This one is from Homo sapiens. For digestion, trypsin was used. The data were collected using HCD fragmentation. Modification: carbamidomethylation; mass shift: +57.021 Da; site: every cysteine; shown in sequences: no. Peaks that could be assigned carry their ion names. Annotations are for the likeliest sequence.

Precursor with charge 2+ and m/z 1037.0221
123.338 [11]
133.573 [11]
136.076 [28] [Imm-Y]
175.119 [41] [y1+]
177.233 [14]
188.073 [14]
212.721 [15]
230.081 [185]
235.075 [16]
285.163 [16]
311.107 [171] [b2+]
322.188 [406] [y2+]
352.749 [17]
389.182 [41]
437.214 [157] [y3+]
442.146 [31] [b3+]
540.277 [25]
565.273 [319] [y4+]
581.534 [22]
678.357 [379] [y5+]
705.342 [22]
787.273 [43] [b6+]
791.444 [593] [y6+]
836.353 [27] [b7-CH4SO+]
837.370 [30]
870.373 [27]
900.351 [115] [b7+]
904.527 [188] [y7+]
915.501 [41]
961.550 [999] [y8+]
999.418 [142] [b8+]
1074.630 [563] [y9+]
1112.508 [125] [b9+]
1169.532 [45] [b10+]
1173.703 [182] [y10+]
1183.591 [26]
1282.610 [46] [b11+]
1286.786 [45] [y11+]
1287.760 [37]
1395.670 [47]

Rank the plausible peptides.
YM(+15.99)MSEELVLGILLQDFR [0.95]

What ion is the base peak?
The ion observed at m/z 961.550 is y8+. It represents the last 8 residues (GILLQDFR), charge 1+.